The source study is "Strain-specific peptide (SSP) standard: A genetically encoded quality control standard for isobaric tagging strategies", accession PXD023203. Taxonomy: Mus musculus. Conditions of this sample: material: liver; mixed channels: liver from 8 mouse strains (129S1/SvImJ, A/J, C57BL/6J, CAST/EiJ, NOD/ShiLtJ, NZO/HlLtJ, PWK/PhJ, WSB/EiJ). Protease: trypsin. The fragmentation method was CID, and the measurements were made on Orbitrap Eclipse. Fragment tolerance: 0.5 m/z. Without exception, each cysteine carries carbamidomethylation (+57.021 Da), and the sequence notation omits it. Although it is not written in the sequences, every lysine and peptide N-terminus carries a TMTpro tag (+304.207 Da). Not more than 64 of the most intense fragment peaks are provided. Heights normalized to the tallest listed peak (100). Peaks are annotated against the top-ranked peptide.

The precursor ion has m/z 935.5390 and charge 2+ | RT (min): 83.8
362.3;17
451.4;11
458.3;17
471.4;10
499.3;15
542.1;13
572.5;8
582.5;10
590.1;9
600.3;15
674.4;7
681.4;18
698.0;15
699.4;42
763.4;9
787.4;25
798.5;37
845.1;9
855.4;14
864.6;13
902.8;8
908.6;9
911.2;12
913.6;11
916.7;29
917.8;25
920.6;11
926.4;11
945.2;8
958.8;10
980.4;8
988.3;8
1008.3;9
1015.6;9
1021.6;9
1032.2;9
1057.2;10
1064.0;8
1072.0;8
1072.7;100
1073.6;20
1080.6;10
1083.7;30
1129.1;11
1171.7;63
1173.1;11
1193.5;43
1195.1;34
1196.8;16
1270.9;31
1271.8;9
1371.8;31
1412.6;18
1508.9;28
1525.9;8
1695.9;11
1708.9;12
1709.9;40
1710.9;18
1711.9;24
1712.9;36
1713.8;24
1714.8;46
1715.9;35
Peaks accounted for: 1072.7 [y10] | 1171.7 [y11] | 699.4 [b4] | 798.5 [b5] | 1270.9 [y12] | 1371.8 [y13] | 1083.7 [b8] | 916.7 [y8] | 1508.9 [y14] | 787.4 [y7] | 1073.6 [y10 13C] | 1412.6 [b11] | 681.4 [b4-H2O] | 458.3 [y4] | 362.3 [b1] | 1196.8 [b9] | 600.3 [b3] | 499.3 [b2] | 855.4 [b6] | 926.4 [prec-H2O^2+] | 1695.9 [b14] | 582.5 [b3-H2O] | 471.4 [a2] | 1271.8 [y12 13C] | 1015.6 [y9] | 572.5 [a3] | 1525.9 [b12] | 674.4 [y6]
Call: GHTVVGVEISEIGIR - 0.99
Molecular formula: C76[13C]7H141N21[15N]2O25
Calculated mass: 1869.0645 Da
Share of listed intensity explained: 53%
Bond coverage: 12 of 14
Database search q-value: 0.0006
Observed mass: 1869.063 Da